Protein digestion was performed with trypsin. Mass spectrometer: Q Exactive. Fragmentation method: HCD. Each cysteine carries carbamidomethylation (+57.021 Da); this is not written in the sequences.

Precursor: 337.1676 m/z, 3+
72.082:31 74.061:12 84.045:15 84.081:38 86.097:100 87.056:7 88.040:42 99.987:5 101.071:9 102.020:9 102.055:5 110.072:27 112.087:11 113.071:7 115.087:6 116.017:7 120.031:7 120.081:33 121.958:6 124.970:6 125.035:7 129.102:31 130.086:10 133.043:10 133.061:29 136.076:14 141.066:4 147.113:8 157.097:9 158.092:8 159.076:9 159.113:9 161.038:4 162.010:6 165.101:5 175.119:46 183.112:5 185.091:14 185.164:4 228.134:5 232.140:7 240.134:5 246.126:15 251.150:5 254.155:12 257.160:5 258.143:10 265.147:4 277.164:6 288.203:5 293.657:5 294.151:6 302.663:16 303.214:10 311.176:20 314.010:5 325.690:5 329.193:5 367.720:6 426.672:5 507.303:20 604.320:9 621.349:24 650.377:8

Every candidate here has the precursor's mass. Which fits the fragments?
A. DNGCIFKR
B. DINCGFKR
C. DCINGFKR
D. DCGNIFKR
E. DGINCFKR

DCINGFKR, candidate C. The b and y ion matches total 2 for A, 4 for B, 7 for C, 3 for D and 2 for E.

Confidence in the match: 0.98
Peak identities:
imm. K-NH3 84.08
imm. L/I 86.10
imm. N 87.06
a1 88.04
imm. R-NH3 112.09
imm. F 120.08
imm. C(cam) 133.04
y1-NH3 158.09
y1 175.12
internal-IN 228.13
y4++ 254.16
y5-NH3++ 302.66
y2 303.21
y5++ 311.18
y6++ 367.72
y4 507.30
y5-NH3 604.32
y5 621.35